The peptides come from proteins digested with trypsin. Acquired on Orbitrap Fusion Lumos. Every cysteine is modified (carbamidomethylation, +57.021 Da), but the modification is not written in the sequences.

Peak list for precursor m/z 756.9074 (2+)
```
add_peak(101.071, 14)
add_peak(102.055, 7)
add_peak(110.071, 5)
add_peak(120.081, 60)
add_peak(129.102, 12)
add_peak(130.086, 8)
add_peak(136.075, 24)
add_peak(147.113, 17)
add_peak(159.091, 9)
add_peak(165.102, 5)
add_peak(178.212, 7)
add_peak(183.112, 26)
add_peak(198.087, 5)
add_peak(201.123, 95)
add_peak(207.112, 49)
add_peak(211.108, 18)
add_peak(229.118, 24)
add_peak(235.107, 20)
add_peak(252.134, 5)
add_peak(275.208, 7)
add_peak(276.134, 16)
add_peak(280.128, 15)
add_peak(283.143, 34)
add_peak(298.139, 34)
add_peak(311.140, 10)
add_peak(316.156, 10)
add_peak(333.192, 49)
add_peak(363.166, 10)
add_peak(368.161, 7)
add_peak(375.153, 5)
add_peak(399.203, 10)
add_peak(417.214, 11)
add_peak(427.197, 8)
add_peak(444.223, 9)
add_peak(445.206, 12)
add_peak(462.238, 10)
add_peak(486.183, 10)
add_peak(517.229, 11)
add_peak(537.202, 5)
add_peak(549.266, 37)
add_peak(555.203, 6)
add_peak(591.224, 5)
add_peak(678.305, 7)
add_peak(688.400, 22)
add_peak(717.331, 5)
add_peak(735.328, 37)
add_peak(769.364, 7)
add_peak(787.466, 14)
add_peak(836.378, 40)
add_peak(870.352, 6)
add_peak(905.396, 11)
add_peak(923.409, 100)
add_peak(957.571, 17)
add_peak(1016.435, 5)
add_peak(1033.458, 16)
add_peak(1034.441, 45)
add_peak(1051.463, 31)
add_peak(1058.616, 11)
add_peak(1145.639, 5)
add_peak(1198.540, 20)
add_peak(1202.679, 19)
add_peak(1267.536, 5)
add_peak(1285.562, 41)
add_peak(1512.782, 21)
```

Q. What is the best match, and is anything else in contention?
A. {"YFGSTGLVGLQDKK": "99%"}

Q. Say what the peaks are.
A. immonium Q (101.071), immonium F (120.081), y1-18 (129.102), y1-17 (130.086), immonium Y (136.075), y1 (147.113), y2 (275.208), a2 (283.143), b2 (311.140), b3 (368.161), y6 (688.400), y7 (787.466), y9 (957.571), y10 (1058.616), y11 (1145.639), y12 (1202.679)